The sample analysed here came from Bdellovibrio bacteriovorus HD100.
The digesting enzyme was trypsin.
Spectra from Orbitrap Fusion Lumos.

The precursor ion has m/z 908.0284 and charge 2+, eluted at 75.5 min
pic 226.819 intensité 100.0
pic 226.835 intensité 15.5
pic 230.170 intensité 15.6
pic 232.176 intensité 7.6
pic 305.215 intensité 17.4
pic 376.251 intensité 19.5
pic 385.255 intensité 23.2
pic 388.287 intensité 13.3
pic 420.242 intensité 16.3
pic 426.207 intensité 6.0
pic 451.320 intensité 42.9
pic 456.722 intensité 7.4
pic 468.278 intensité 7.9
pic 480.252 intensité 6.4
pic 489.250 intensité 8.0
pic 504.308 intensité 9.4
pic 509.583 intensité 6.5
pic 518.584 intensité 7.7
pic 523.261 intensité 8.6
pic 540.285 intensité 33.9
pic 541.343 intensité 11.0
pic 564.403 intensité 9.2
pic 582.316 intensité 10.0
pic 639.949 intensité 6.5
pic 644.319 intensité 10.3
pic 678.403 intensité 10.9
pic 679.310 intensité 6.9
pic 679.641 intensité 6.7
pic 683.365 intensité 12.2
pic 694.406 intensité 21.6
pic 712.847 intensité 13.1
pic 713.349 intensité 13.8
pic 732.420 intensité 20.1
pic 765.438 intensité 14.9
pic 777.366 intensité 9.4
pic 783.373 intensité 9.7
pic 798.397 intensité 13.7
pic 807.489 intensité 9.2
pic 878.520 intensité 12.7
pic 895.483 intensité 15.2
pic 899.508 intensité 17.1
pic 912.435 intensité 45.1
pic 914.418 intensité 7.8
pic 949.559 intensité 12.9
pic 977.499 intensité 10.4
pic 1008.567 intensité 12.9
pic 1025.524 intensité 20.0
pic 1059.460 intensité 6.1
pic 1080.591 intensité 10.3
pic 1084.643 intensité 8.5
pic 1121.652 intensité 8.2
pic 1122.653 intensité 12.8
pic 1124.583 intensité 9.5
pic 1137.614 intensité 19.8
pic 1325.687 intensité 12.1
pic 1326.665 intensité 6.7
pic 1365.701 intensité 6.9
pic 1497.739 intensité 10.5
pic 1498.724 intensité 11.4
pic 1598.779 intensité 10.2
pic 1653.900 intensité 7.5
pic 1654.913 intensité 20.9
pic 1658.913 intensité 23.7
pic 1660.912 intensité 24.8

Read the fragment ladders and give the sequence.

The precursor m/z of 908.0284 at charge 2+ translates to a neutral mass of 1814.042 Da.

y ladder, read from the C-terminal end, beginning with water plus a proton (19.018):
y1 451.320: +432.302 = K(+304.21)
y3 694.406: +243.086 = a gap, perhaps D + Q, or E + N, or G + W
y4 807.489: +113.083 = L/I
From the last y ion to the whole peptide (MH+): 1007.56 = an unread stretch

b series, N-terminal residue first, counted from a proton (1.007):
b1 376.251: +375.244 = A with the terminal +304.21
b2 504.308: +128.057 = Q
b4 732.420: +228.112 = a gap, perhaps D + L/I, or E + V, or M + P
b5 895.483: +163.063 = Y
b6 1008.567: +113.084 = L/I
b7 1121.652: +113.085 = L/I
How far from the last b ion to MH+ minus water? 675.39 = an unread stretch

Partial sequence: (tmtpro)-AQ<gap 228.112>YLL<gap 243.086>K(tmtpro). I and L are not distinguished.

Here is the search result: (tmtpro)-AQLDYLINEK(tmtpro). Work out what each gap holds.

228.112 = LD (calculated 228.111)
243.086 = NE (calculated 243.086)
Its calculated mass is 1814.043 Da, and the precursor gives 1814.042.

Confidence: confident
Peaks accounted for:
  451.320 y1
  694.406 y3
  807.489 y4
  376.251 b1
  504.308 b2
  732.420 b4
  895.483 b5
  1008.567 b6
  1121.652 b7
  899.508 precursor-NH3^2+
  305.215 tag ion